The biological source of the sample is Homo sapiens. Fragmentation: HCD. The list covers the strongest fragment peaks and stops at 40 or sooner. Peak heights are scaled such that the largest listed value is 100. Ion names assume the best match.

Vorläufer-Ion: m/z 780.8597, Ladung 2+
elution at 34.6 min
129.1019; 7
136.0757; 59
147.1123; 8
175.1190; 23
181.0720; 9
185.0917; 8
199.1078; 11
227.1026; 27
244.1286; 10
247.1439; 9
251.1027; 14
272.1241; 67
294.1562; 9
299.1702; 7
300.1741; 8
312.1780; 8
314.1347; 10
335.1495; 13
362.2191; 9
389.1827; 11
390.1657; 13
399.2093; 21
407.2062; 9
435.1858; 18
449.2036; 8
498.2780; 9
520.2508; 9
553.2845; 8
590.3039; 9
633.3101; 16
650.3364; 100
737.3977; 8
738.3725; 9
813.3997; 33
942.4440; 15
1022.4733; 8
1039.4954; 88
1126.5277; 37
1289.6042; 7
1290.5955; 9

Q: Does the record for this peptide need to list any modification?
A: Yes, record carbamylation on the N-terminus.

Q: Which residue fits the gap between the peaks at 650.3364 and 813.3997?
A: The observed gap, 163.0633, agrees with the residue mass of tyrosine (Y), 163.0633.

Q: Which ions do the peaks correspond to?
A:
mz,ion
175.1190,y1
312.1780,y2
399.2093,y3
553.2845,y5
650.3364,y6
813.3997,y7
407.2062,y7^2
942.4440,y8
1039.4954,y9
520.2508,y9^2
1126.5277,y10
272.1241,b2
435.1858,b3
633.3101,y6-NH3
1022.4733,y9-NH3
244.1286,a2
185.0917,int(SP)
199.1078,int(PE-CO)
227.1026,int(PE)
251.1027,int(YS)
314.1347,int(SPE)
390.1657,int(PEY)
136.0757,Imm-Y

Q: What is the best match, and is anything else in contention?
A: {"(carb)-DLYSPEYPGPSHR": "firm, 99%"}